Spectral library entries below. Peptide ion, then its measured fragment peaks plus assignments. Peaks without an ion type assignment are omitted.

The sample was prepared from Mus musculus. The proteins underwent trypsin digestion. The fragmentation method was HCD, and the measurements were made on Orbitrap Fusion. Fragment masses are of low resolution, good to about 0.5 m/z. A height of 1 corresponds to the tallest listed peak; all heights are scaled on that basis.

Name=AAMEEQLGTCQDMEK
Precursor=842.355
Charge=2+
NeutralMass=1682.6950
#Mass|rel_int|Ion
129.13|0.14|y1-H2O
147.16|0.08|y1
258.14|0.07|y2-H2O
274.16|0.10|b3
276.18|0.07|y2
375.20|0.06|a4
390.20|0.11|y3-NH3
403.24|0.12|b4
407.17|0.09|y3
514.22|0.06|b5-H2O
522.32|0.10|y4
532.26|0.08|b5
643.33|0.06|b6-NH3
650.34|0.05|y5
660.42|0.12|b6
753.41|0.18|y6
754.43|0.05|y6 isotope
773.43|0.10|b7
830.45|0.09|b8
833.36|0.10|p-H2O^2+
854.40|0.16|y7
911.44|1.00|y8
912.40|0.33|y8 isotope
1024.45|0.43|y9
1025.45|0.18|y9 isotope
1135.52|0.21|y10-NH3
1136.55|0.08|y10-NH3 isotope
1144.53|0.06|b11-H2O
1152.58|0.19|y10
1153.62|0.09|y10 isotope
1263.55|0.06|y11-H2O
1281.58|0.19|y11
1282.53|0.12|y11 isotope
1392.60|0.02|y12-H2O
1410.57|0.08|y12
1411.65|0.05|y12 isotope
$$$$
Conf.: 99%

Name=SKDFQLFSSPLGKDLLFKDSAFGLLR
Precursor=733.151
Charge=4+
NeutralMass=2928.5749
#Mass|rel_int|Ion
120.24|0.26|immonium F
175.16|0.20|y1
199.18|0.13|b2-NH3
201.16|0.15|y3^2+
216.16|0.25|b2
331.17|0.18|b3
458.37|0.20|y4
459.35|0.08|y4 isotope
478.34|0.07|b4
504.07|0.26|y9^2+
577.52|0.13|y10^2+
605.45|0.28|y5
631.01|0.65|y17^3+
676.51|0.21|y6
688.85|0.18|y19^3+
690.60|0.18|y12^2+
719.40|0.29|b6
729.00|0.46|p-H2O^4+
737.77|0.30|y20^3+
763.52|0.35|y7
840.71|0.55|y15^2+
878.50|0.60|y8
879.54|0.27|y8 isotope
896.99|0.35|y16^2+
905.64|0.52|y24^3+
945.79|1.00|y17^2+
1006.53|0.28|y9
1007.58|0.13|y9 isotope
1022.58|0.10|b9-H2O
1032.80|0.63|y19^2+
1040.58|0.18|b9
1106.31|0.46|y20^2+
1153.74|0.20|y10
1154.68|0.10|y10 isotope
1162.91|0.28|y21^2+
1226.92|0.04|y22^2+
1250.66|0.03|b11
1266.74|0.06|y11
1307.58|0.04|b12
1308.65|0.03|b12 isotope
1379.78|0.02|y12
$$$$
Conf.: 99%

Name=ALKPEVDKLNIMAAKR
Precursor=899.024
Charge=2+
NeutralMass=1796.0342
#Mass|rel_int|Ion
175.15|0.13|y1
303.22|0.03|y2
374.24|0.03|y3
410.28|0.03|b4
539.42|0.07|b5
576.24|0.06|y5
743.07|1.00|y13^2+
753.44|0.08|b7
807.19|0.44|y14^2+
890.23|0.23|p-H2O^2+
916.67|0.11|y8
1044.70|0.17|y9
1045.63|0.07|y9 isotope
1090.71|0.07|b10-H2O
1159.70|0.14|y10
1160.66|0.06|y10 isotope
1221.82|0.03|b11
1258.74|0.05|y11
1259.78|0.02|y11 isotope
1387.74|0.03|y12
1388.83|0.02|y12 isotope
1484.90|0.29|y13
1485.90|0.16|y13 isotope
$$$$
Conf.: 99%

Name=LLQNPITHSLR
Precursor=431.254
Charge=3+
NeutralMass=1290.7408
#Mass|rel_int|Ion
157.13|0.63|y1-H2O
175.19|0.72|y1
199.19|1.00|a2
307.28|0.22|y5^2+
356.16|0.13|y9^3+
375.41|0.37|y3
412.44|0.81|y7^2+
452.38|0.24|b4-NH3
469.44|0.23|y8^2+ or b4
512.34|0.38|y4
613.38|0.98|y5
614.39|0.40|y5 isotope
726.48|0.19|y6
727.47|0.10|y6 isotope
805.48|0.05|y7-H2O
823.53|0.99|y7
824.50|0.63|y7 isotope
920.46|0.06|y8-NH3
937.53|0.22|y8
938.55|0.15|y8 isotope
1048.57|0.09|y9-NH3
$$$$
Conf.: 99%